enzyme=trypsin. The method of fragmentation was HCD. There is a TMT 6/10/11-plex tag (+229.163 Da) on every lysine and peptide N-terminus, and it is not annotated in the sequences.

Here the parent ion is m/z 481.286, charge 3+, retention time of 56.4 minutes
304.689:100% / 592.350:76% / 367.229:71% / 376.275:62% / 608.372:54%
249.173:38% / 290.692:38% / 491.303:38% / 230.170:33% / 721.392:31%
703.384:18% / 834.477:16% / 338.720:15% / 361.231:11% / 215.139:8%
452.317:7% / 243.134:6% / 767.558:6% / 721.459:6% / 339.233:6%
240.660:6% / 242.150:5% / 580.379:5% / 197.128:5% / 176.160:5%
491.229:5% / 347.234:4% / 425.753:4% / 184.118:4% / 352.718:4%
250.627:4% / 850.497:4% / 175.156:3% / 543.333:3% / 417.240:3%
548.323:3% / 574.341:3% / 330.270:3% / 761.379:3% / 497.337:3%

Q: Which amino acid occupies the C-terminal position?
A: K (lysine).

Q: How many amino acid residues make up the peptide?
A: Number of residues: 8.

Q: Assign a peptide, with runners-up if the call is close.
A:
- HLQLETDK	0.99

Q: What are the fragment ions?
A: 304.69 [b3++], 592.35 [y3], 367.23 [b1], 376.28 [y1], 608.37 [b3], 491.30 [y2], 230.17 [tag ion], 721.39 [y4], 703.38 [y4-H2O], 834.48 [y5], 361.23 [b4++], 215.14 [LE-CO internal], 452.32 [a2], 243.13 [LE internal], 721.46 [b4], 339.23 [a1], 240.66 [b2++], 242.15 [LQ internal], 580.38 [a3], 425.75 [b5++], 184.12 [b1++], 352.72 [b4-NH3++], 850.50 [b5], 417.24 [b5-NH3++], 574.34 [y3-H2O]

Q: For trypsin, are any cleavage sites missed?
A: No missed sites.

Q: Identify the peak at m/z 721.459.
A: The signal at m/z 721.459 corresponds to b4, namely the first 4 residues (HLQL), charge 1+.

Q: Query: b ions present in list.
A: b1, b2, b3, b4 and b5.